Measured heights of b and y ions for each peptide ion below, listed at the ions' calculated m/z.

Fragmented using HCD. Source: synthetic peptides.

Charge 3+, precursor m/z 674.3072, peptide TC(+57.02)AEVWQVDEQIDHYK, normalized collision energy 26
147.113 4 y1
262.086 44 b2
310.176 8 y2
333.123 9 b3
447.235 7 y3
462.165 13 b4
466.727 3 y7(2+)
524.241 7 y8(2+)
561.234 18 b5
562.262 13 y4
573.775 7 y9(2+)
637.804 8 y10(2+)
675.346 13 y5
730.844 37 y11(2+)
747.313 8 b6
780.378 21 y12(2+)
803.405 9 y6
844.899 29 y13(2+)
875.372 6 b7
880.418 100 y14(2+)
932.447 14 y7
960.433 12 y15(2+)
1047.474 36 y8
1146.543 27 y9
1274.601 8 y10

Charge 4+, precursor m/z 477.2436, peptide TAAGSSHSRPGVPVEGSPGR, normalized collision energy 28
165.100 12 y3(2+)
173.092 29 b2
175.119 4 y1
208.616 3 y4(2+)
232.140 4 y2
244.129 1 b3
329.193 20 y3
370.188 4 b12(3+)
399.709 19 y8(2+)
402.539 7 b13(3+)
416.225 7 y4
428.207 4 b9(2+)
473.247 54 y5
477.754 100 y10(2+)
478.576 2 b15(3+)
505.244 5 b11(2+)
535.941 2 y16(3+)
554.778 95 b12(2+)
578.627 86 y18(3+)
602.289 74 y6
603.305 26 b13(2+)
647.847 8 y13(2+)
652.839 32 b14(2+)
701.358 9 y7
716.376 3 y14(2+)
717.360 7 b15(2+)
745.871 9 b16(2+)
759.892 3 y15(2+)
798.410 6 y8
855.407 3 b9

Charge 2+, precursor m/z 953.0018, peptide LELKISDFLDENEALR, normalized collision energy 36
175.119 42 y1
243.134 100 b2
288.203 11 y2
356.218 17 b3
359.240 19 y3
484.313 12 b4
597.397 24 b5
602.326 22 y5
731.368 52 y6
775.396 9 y13(2+)
846.395 28 y7
959.479 19 y8
1106.548 53 y9
1221.575 18 y10
1308.607 75 y11
1421.691 40 y12

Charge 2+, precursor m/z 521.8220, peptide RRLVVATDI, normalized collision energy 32
132.102 4 y1
247.129 7 y2
263.185 1 b4(2+)
312.719 4 b5(2+)
313.210 2 b2
348.177 2 y3
348.237 5 b6(2+)
398.761 6 b7(2+)
419.214 1 y4
443.771 1 y8(2+)
456.275 100 b8(2+)
525.362 1 b4
624.430 1 b5
695.468 2 b6
796.515 1 b7
886.536 1 y8
911.542 1 b8

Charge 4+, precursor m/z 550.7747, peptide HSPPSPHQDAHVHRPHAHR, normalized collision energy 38
175.119 54 y1
225.098 100 b2
370.677 4 b7(2+)
455.747 13 y7(2+)
505.281 5 y8(2+)
506.236 7 b5
533.270 30 y13(3+)
565.621 24 y14(3+)
573.811 17 y9(2+)
594.632 7 y15(3+)
609.329 59 y10(2+)
617.327 34 y5
626.983 7 y16(3+)
659.333 49 y17(3+)
666.843 34 y11(2+)
730.872 60 y12(2+)
799.401 24 y13(2+)
847.928 39 y14(2+)
891.444 25 y15(2+)
910.487 5 y7
939.970 48 y16(2+)

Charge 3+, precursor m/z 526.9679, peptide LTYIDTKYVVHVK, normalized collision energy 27
147.113 7 y1
215.139 20 b2
246.181 2 y2
378.202 2 b3
383.240 2 y3
482.309 2 y4
487.295 13 y8(2+)
544.809 10 y9(2+)
581.377 2 y5
601.351 19 y10(2+)
606.313 1 b5
682.882 100 y11(2+)
733.406 73 y12(2+)
744.440 11 y6
872.535 2 y7
973.583 2 y8
1088.610 5 y9
1201.694 1 y10

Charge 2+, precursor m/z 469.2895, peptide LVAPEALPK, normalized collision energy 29
147.113 4 y1
213.160 71 b2
244.166 15 y2
284.197 15 b3
327.695 31 y6(2+)
357.250 3 y3
363.213 25 y7(2+)
412.747 1 y8(2+)
428.287 5 y4
557.329 5 y5
581.329 2 b6
654.382 54 y6
725.419 100 y7
824.488 12 y8

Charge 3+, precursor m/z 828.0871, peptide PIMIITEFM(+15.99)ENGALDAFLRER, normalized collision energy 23
175.119 9 y1
211.144 75 b2
342.185 50 b3
396.230 9 y6(2+)
455.269 59 b4
568.353 38 b5
574.315 5 y10(2+)
669.400 12 b6
769.375 14 y13(2+)
798.443 9 b7
842.909 33 y14(2+)
907.431 24 y15(2+)
957.954 85 y16(2+)
1014.496 93 y17(2+)
1071.038 47 y18(2+)
1136.559 100 y19(2+)

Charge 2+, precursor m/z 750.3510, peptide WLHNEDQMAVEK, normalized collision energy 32
147.113 23 y1
276.155 24 y2
375.224 13 y3
437.230 29 b3
446.261 13 y4
527.724 7 b8(2+)
551.273 4 b4
577.301 5 y5
600.769 100 y10(2+)
657.311 18 y11(2+)
680.315 4 b5
705.360 7 y6
795.342 4 b6
820.387 6 y7
923.401 5 b7
949.430 12 y8
1054.441 13 b8
1063.472 37 y9
1125.478 16 b9
1200.531 21 y10
1224.547 5 b10

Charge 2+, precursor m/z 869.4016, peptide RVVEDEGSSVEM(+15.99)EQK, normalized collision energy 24
275.171 60 y2
484.288 38 b4
551.249 53 y4
599.315 100 b5
728.357 38 b6
796.349 37 b14(2+)
959.443 37 b9
1058.511 64 b10
1139.489 68 y10
1187.554 79 b11
1334.589 48 b12
1463.632 50 b13
1591.690 56 b14